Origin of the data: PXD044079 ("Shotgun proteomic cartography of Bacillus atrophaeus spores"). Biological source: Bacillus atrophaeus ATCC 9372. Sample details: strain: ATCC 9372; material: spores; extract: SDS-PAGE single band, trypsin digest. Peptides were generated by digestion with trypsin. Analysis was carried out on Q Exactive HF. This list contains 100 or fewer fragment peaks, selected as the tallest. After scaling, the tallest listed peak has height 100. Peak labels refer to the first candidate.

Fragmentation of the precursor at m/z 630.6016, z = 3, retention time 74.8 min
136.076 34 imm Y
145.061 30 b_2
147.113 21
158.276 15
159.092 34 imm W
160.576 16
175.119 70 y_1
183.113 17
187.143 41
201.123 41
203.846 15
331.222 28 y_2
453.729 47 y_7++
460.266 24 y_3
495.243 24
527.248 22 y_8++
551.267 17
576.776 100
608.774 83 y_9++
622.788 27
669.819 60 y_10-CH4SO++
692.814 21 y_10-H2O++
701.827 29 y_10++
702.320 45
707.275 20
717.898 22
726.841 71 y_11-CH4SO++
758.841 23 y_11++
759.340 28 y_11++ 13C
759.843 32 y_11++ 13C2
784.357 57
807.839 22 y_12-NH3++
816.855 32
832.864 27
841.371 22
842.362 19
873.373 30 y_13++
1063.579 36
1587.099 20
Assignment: SGNDNWYM[+15.9949]LSMDERR, 90%; else SGNDNWYMLSM[+15.9949]DERR, 5%
Positional isomers that this scan does not fully resolve.
Chemical formula: C77H116N24O28S2
Explained intensity: 52%
Bonds covered: 9 of 14
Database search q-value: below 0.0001
From protein: Coproheme decarboxylase (chdC, A0ABN3ZEB8)
Location: 157-171
Species: Bacillus atrophaeus
Order not fixed by the main ion series: S1-G2, N3-D4, L9-D12